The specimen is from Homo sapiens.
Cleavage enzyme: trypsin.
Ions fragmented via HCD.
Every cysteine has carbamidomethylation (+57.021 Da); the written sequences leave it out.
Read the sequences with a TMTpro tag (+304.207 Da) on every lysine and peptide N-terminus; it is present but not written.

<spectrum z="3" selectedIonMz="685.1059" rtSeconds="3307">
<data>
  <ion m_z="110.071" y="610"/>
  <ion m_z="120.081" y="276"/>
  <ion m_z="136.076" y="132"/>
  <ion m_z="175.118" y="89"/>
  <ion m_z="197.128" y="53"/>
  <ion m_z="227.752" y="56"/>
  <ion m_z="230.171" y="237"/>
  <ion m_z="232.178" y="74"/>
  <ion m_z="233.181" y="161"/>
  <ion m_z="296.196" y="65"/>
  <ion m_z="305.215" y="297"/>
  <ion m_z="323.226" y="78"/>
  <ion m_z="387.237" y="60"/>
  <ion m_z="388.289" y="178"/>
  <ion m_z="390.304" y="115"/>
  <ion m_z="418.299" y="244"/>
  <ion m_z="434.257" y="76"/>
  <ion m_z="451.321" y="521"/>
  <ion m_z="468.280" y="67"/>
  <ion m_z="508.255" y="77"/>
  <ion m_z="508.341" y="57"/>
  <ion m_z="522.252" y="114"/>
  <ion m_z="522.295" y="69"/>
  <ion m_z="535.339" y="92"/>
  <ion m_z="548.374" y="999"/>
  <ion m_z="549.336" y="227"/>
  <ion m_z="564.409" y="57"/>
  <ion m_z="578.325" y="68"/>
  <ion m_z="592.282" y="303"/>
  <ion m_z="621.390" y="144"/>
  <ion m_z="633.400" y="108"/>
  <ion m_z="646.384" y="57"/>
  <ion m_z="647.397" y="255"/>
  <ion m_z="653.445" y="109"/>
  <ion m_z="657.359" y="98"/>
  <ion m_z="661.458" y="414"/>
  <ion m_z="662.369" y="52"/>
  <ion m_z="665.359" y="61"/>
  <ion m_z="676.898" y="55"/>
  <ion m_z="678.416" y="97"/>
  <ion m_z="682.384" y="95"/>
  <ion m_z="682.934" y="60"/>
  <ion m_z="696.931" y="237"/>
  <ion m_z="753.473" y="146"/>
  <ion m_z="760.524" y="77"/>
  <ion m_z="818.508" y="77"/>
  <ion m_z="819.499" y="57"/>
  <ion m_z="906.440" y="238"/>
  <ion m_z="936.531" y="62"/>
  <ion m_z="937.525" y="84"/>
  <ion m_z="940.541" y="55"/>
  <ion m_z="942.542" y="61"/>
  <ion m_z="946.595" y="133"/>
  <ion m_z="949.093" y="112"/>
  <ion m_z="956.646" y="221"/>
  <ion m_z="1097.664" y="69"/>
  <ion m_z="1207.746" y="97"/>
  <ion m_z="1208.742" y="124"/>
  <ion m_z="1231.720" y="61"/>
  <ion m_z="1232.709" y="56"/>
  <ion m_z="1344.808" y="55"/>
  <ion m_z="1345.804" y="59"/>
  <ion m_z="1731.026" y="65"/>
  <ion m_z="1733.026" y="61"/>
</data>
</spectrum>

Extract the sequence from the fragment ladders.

Neutral precursor mass: 2052.296 Da, from m/z 685.1059 at charge 3+.

From the C-terminus, the y series, with water plus one proton (19.018) as its origin:
y1 451.321: +432.303 = K(+304.21)
y2 548.374: +97.053 = P
y3 661.458: +113.084 = L/I
y4 760.524: +99.066 = V
y6 956.646: +196.122 = a mass that would fit P + V
From: last y ion; to: whole peptide (MH+); difference: 1096.66 = a gap that this step does not resolve

Stepping through the b ions from the N-terminus, beginning from a proton (1.007):
b1 418.299: +417.292 = L/I with the terminal +304.21
b2 578.325: +160.026 = C(+57.02)
b3 665.359: +87.034 = S
b4 1097.664: +432.305 = K(+304.21)

Putting the steps together: LCSK(196.122 Da)VLPK. This is not a full sequence. Any L could be I.

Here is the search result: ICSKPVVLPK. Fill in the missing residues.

The gap of 196.122 is PV, calculated 196.121.
The whole peptide comes to 2052.295 Da, against 2052.296 measured.

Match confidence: 0.99
Peaks accounted for: 548.374 [y2], 451.321 [y1], 661.458 [y3], 305.215 [intact tag], 647.397 [b6(2+)], 418.299 [b1], 696.931 [b7(2+)], 549.336 [b4(2+)], 956.646 [y6], 753.473 [b8(2+)], 390.304 [a1], 760.524 [y4], 818.508 [y9(2+)], 1097.664 [b4], 578.325 [b2], 296.196 [int(PVV)], 665.359 [b3], 197.128 [int(PV)]